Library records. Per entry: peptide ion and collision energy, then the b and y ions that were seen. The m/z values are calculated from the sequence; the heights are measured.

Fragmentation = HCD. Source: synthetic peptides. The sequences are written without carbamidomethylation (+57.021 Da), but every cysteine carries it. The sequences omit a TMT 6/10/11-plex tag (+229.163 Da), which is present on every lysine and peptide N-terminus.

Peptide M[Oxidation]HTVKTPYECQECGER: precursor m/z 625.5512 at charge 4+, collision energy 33
175.119 250 y1
257.636 210 b2^2
304.162 60 y2
308.160 450 b3^2
325.632 30 y5^2
357.694 120 b4^2
357.884 230 b5^3
361.183 490 y3
377.206 70 b1
389.661 50 y6^2
391.567 529 b6^3
423.918 140 b7^3
469.676 260 y7^2
478.272 500 b8^3
514.265 210 b2
521.214 979 y4
521.286 749 b9^3
536.323 480 b5^2
574.630 400 b10^3
586.847 829 b6^2
615.312 50 b3
617.316 280 b11^3
650.256 999 y5
660.330 120 b12^3
664.256 130 y10^2
714.780 30 y11^2
716.905 280 b8^2
778.315 539 y6
781.426 420 b9^2
861.441 120 b10^2
893.409 180 y12^2
925.471 50 b11^2
938.345 470 y7
942.943 90 y13^2
989.992 20 b12^2
993.467 30 y14^2
1067.388 220 y8
1230.451 50 y9
1327.504 80 y10

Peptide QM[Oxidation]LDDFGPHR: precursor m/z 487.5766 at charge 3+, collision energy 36
120.081 779 immonium F
156.593 30 y2^2
175.119 589 y1
205.119 280 y3^2
233.630 180 y4^2
307.164 100 y5^2
312.178 180 y2
358.229 979 b1
364.677 20 y6^2
409.231 480 y3
466.252 999 y4
505.264 689 b2
613.320 519 y5
618.348 100 b3
728.347 310 y6
733.375 70 b4
843.374 190 y7
848.402 280 b5
956.458 20 y8

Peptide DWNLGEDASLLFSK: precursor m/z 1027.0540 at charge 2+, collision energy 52
345.197 999 b1
376.276 60 y1
463.308 50 y2
531.276 100 b2
610.376 10 y3
645.319 140 b3
758.403 20 b4
815.425 20 b5
1059.495 20 b7

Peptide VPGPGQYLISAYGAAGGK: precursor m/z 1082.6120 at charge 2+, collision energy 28
329.239 380 b1
376.276 20 y1
433.297 20 y2
490.319 40 y3
561.356 40 y4
689.414 40 y6
841.459 20 y15^2
852.478 60 y7
918.496 999 y17^2
923.515 30 y8
1010.547 80 y9
1123.631 70 y10
1154.677 30 b9
1236.715 20 y11
1312.746 20 b11
1399.778 30 y12
1835.985 80 y17